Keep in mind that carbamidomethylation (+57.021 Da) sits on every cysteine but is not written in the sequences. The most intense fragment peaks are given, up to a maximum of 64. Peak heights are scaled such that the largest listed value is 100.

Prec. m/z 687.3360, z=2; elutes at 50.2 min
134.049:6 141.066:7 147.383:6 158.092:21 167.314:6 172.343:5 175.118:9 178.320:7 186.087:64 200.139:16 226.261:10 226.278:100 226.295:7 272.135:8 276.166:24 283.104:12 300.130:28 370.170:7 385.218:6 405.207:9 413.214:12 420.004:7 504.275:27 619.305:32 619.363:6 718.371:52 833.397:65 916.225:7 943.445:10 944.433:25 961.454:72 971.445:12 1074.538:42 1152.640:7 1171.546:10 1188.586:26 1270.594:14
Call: NANLQDVDVETR (confident)
Molecular formula: C55H92N18O23 | Mass error: -0.6 ppm | Bond coverage: 10 of 11 | Order not fixed by the main ion series: N1-A2
Matched peaks:
158.092  a2
175.118  y1
186.087  b2
272.135  a3
276.166  y2
283.104  b3-NH3
300.130  b3
385.218  a4
405.207  y3
413.214  b4
504.275  y4
619.305  y5
718.371  y6
833.397  y7
943.445  y8-H2O
944.433  y8-NH3
961.454  y8
1074.538  y9
1171.546  y10-NH3
1188.586  y10

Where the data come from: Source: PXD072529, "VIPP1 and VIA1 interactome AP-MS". Species listed for the study: Synechocystis sp. PCC 6803 and Chlamydomonas reinhardtii. The study identifies interaction partners of the chloroplast protein VIA1 and the thylakoid remodelling factor VIPP1, using FLAG and anti-VIPP1 co-immunoprecipitation with mass spectrometry in Chlamydomonas reinhardtii under standard and high light, in wild type and via1 backgrounds, with bead-only or untagged controls. A FLAG IP of a tagged VIA1 ortholog in Synechocystis sp. PCC 6803 tests conservation. Sample details: extract: co-immunoprecipitation eluate, in-gel trypsin digest. Peptides were generated by digestion with trypsin. Fragmentation used: HCD.